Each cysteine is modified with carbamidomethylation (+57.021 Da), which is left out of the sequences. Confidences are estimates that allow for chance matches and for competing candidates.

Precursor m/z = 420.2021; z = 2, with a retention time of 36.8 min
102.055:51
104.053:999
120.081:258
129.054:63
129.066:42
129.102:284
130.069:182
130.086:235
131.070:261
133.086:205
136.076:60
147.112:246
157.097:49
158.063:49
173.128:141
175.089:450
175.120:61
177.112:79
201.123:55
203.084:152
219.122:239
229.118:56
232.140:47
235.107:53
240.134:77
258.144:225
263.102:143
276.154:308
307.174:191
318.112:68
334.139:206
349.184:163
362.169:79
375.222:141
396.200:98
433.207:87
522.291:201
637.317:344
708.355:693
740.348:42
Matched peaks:
  147.112 y1 +K
  276.154 y2 +E
  375.222 y3 +V
  522.291 y4 +F
  637.317 y5 +D
  708.355 y6 +A
  203.084 b2 +MA
  318.112 b3 +D
  129.102 y1-H2O
  130.086 y1-NH3
  258.144 y2-H2O
  175.089 a2
  201.123 internal VE-CO
  229.118 internal VE
  235.107 internal DF-CO
  263.102 internal DF
  334.139 internal ADF
  362.169 internal DFV
  433.207 internal ADFV
  102.055 imm E
  104.053 imm M
  120.081 imm F
Possible peptides:
1. MADFVEK [near certain, 99%]
Mods: none
Elemental formula: C37H58N8O12S
Theoretical neutral mass: 838.3895 Da
Explained intensity: 72%
Bonds covered: 6 of 6
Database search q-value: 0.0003
Neutral mass: 838.390 Da

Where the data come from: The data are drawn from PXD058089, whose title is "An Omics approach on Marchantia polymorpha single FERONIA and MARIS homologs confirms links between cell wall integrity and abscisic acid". The sample is from Marchantia polymorpha. The digestion used trypsin. Measured on Q Exactive Plus (HCD).